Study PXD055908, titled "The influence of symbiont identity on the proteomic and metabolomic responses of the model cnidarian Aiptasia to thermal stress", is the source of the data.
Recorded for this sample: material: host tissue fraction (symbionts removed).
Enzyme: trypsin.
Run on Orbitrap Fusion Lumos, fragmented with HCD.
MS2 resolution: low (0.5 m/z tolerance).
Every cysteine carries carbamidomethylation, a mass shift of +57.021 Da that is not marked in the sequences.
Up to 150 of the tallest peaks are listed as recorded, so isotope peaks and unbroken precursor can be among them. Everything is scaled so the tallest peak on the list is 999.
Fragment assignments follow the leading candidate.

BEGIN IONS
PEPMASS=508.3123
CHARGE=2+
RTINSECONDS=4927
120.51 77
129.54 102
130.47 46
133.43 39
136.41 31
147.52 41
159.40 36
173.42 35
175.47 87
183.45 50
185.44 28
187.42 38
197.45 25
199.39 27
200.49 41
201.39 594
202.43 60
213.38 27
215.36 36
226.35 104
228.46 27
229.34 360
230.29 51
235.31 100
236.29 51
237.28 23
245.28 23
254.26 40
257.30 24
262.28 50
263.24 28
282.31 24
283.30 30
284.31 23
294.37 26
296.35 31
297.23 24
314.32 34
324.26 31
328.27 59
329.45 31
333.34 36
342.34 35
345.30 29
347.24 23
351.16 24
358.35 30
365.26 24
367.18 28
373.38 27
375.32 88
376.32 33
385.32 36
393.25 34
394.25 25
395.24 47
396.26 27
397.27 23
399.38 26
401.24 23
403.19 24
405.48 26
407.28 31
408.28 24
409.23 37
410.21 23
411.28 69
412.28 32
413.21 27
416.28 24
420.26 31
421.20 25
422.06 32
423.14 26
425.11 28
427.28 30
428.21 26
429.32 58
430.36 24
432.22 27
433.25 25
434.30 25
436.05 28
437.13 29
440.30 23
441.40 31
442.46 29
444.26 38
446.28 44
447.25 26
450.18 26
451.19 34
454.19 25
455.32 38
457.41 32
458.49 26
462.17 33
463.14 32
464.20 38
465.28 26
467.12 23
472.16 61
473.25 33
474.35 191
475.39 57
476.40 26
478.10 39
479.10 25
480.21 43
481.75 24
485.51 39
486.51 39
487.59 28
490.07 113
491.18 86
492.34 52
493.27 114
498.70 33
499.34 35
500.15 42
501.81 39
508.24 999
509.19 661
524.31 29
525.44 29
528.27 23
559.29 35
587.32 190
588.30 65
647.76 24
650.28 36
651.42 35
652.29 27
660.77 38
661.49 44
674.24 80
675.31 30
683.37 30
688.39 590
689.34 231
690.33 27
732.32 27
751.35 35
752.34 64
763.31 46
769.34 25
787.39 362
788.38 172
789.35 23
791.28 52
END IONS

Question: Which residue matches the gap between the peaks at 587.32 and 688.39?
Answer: The peaks are 101.07 apart, matching threonine (T) with residue mass 101.05.

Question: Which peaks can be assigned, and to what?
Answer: a2 = 201.39, y6 = 688.39, y7 = 787.39, b2 = 229.34, y6 M+1 = 689.34, y4 = 474.35, y5 = 587.32, y7 M+1 = 788.38, y3 = 375.32, b4-H2O = 411.28, y5 M+1 = 588.30, b3 = 328.27, b4 = 429.32, y4 M+1 = 475.39, y2 = 262.28

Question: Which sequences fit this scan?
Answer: DLVTLVLSR, 0.99